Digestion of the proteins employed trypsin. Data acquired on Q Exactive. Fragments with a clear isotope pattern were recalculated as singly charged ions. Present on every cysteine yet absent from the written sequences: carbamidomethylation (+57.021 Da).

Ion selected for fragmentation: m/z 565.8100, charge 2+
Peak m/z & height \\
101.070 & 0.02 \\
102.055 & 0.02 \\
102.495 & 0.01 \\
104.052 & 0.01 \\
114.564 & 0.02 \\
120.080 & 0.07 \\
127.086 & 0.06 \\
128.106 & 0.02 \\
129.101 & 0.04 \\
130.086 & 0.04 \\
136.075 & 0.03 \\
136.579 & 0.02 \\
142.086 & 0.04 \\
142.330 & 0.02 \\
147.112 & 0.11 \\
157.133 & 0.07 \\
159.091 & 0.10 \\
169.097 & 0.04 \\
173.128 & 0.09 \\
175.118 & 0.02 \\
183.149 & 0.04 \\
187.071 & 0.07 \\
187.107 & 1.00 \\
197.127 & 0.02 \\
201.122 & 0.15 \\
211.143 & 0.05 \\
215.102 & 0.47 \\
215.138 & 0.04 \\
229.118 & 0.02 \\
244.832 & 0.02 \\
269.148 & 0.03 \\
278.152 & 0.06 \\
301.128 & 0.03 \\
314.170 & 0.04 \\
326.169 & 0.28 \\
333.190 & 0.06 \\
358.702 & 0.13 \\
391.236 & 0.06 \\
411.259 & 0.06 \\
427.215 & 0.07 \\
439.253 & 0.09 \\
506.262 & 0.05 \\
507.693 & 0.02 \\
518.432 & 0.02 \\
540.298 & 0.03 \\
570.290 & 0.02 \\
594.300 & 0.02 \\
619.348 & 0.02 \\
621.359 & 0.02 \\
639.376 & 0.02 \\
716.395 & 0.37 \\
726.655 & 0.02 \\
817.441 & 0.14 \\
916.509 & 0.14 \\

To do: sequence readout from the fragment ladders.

Given a precursor m/z of 565.8100 and a charge of 2+, the neutral mass equals 1129.605 Da.

The y series is read from the C-terminus and starts from water plus a proton (19.018):
y1 147.112: +128.094 = K
y2 278.152: +131.040 = M
y3 391.236: +113.084 = L/I
y4 506.262: +115.026 = D
y5 619.348: +113.086 = L/I
y6 716.395: +97.047 = P
y7 817.441: +101.046 = T
y8 916.509: +99.068 = V
The gap from the last y ion to the whole peptide (MH+) is 214.10, which corresponds to tentatively D + V, order unknown

With a proton (1.007) as the starting point, the b ladder from the N-terminus reads:
b2 215.102: +214.095 = tentatively D + V, order unknown
b3 314.170: +99.068 = V

So far the sequence reads (214.095 Da)VTPLDLMK, with masses in place of the unread parts. I and L are not distinguished.

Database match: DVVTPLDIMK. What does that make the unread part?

DV accounts for the 214.095 gap (calc. 214.095).
Total: 1129.605 Da calculated, 1129.605 Da from the precursor.

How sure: near certain, 99%
What each peak is:
- imm(M), 104.052
- y1-H2O, 129.101
- y1-NH3, 130.086
- y1, 147.112
- int. VT-CO, 173.128
- int. PL-CO, 183.149
- a2, 187.107
- int. VT, 201.122
- int. PL, 211.143
- b2, 215.102
- int. LD, 229.118
- y2, 278.152
- b3, 314.170
- int. PLD, 326.169
- y6²⁺, 358.702
- y3, 391.236
- int. VTPL, 411.259
- int. TPLD, 427.215
- int. PLDI, 439.253
- y4, 506.262
- int. PLDIM, 570.290
- y5, 619.348
- y6, 716.395
- y7, 817.441
- y8, 916.509